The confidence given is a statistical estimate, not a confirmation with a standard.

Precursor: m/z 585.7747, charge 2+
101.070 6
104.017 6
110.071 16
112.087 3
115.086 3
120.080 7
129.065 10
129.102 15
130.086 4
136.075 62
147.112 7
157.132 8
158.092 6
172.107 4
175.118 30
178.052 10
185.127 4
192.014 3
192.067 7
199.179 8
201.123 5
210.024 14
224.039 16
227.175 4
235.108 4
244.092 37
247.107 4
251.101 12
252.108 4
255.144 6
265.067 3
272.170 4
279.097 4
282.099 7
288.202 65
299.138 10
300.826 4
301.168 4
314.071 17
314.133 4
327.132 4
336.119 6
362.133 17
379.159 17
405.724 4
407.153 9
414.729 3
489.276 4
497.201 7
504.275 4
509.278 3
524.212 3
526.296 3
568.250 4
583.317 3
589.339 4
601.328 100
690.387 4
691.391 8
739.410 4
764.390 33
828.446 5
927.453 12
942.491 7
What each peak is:
y1	175.118
y2	288.202
y4	504.275
y5	601.328
y5(2+)	301.168
y6	764.390
y7	927.453
b2	129.065
b3	244.092
b4	407.153
y1-NH3	158.092
y5-H2O	583.317
a2	101.070
a4	379.159
int(DY-CO)	251.101
int(DY)	279.097
int(YY-CO)	299.138
int(PTD)	314.133
int(YY)	327.132
int(GDY)	336.119
imm. R-NH3	112.087
imm. Y	136.075
Proposed sequence: AGDYYPTDLR, 0.99
Molecular formula: C52H75N13O18 | Mass error: -0.4 ppm | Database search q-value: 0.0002 | Precursor neutral mass: 1169.535 Da | Residues whose order the peaks leave open: A1-G2, T7-D8

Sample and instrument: The peptides result from digestion with trypsin. For these measurements the instrument was Q Exactive HF.